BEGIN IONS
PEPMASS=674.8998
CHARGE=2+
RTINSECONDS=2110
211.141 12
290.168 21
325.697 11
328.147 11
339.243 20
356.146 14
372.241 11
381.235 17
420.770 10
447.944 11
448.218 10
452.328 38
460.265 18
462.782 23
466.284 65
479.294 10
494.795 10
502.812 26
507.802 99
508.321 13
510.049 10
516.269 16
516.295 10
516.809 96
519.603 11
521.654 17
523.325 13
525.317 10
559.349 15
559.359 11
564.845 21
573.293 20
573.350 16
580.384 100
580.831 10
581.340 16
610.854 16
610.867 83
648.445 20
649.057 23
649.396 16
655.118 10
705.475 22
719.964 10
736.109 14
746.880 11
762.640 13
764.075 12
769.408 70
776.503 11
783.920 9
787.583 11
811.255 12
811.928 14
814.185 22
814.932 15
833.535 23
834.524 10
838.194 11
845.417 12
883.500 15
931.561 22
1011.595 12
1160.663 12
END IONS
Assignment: GAPIKIPVGPETLG - strong, 90%
Elemental formula: C62H105N15O18
Monoisotopic mass: 1347.7762 Da
Mass error: +6.6 ppm
Explained intensity: 28%
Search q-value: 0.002
Protein: ATP synthase F(1) complex catalytic subunit beta, mitochondrial (Atp5f1b, P56480)
Organism: Mus musculus
Neutral mass: 1347.785 Da
Fragment matches: 580.384 (b6); 610.867 (y12++); 769.408 (y8); 833.535 (b9); 290.168 (y3); 573.293 (y6); 648.445 (int PIKIPV); 516.269 (y5); 1160.663 (b12); 776.503 (b8); 580.831 (b12++)

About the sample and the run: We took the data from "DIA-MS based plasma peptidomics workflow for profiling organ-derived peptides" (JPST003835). Organism(s): Mus musculus. Recorded for this sample: material: cerebellum; extract: endogenous peptide extract. A protease was not used on the sample before the peptides were measured. Instrument for these spectra: timsTOF HT.